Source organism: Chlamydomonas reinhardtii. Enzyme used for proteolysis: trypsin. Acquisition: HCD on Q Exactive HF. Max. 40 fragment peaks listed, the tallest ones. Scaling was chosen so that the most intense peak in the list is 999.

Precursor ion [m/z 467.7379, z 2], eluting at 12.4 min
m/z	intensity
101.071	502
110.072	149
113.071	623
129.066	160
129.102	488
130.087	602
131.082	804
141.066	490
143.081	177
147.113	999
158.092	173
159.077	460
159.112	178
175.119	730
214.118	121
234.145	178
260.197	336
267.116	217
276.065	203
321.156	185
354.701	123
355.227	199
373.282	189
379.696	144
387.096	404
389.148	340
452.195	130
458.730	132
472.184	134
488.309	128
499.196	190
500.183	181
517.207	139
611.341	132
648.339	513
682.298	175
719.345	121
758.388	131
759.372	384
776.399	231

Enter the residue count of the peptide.
Peptide length = 8 residues.

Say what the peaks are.
mz,ion
147.113,y1 +K
260.197,y2 +I
373.282,y3 +L
488.309,y4 +D
648.339,y5 +C(+57.02)
776.399,y6 +Q
159.077,b2 +GT
129.102,y1-H2O
130.087,y1-NH3
758.388,y6-H2O
759.372,y6-NH3
379.696,y6-H2O(2+)
141.066,b2-H2O
131.082,a2
458.730,precursor-H2O(2+)
276.065,int C(+57.02)D
389.148,int C(+57.02)DL
517.207,int QC(+57.02)DL
101.071,immonium Q

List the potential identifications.
GTQC(+57.02)DLIK [near certain]